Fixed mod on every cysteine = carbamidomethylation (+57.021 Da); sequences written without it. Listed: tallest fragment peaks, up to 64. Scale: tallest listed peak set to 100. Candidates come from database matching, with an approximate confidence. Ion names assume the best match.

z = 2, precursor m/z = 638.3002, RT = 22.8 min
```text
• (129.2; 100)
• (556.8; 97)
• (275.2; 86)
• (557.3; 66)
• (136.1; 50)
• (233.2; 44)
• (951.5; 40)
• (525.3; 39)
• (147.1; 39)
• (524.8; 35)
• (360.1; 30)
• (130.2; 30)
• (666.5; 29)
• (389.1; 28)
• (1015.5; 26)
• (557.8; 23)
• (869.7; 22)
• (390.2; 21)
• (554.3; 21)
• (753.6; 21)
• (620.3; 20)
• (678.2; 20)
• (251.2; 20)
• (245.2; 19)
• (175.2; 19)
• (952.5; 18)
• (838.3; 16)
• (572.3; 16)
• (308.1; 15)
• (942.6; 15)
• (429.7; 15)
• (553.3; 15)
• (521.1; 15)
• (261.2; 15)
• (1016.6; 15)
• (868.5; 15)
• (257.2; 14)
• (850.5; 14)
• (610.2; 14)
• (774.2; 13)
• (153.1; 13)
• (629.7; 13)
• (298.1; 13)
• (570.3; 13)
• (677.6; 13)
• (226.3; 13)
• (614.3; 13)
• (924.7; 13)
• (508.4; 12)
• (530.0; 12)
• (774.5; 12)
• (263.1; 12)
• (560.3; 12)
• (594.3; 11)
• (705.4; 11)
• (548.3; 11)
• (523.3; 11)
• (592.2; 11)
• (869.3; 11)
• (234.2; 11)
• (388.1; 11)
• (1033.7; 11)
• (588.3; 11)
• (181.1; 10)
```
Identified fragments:
- 129.2: y1-H2O
- 147.1: y1
- 233.2: a2
- 257.2: y2-H2O
- 261.2: b2
- 275.2: y2
- 508.4: y8 2+
- 523.3: b4
- 553.3: y4
- 556.8: y9 2+
- 592.2: b5-H2O
- 610.2: b5
- 666.5: y5
- 753.6: y6
- 850.5: y7-H2O
- 868.5: y7
- 1015.5: y8
- 1016.6: y8 isotope
Likeliest peptide: YPM(ox)DSIYDKK (high, 99%)
Modified residues: oxidation on M3 | Formula: C57H86N12O19S | Calculated mass: 1274.5853 Da | Mass error: +0.4 ppm | Intensity explained: 40% | Cleavages seen: 8 of 9 | Order taken from the database: Y7-D8

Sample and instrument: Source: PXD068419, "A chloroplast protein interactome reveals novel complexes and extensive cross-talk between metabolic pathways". Source species: Chlamydomonas reinhardtii. The sample: material: cells; genotype: expressing Venus-3xFLAG-tagged chloroplast protein; treatment: anti-FLAG affinity purification; medium: TP medium, air bubbling, 150 umol photons m-2 s-1 light; extract: FLAG pull-down eluate, in-gel tryptic digest. The protease here was trypsin. Instrument used: Orbitrap Fusion Lumos. Fragment tolerance: 0.5 m/z.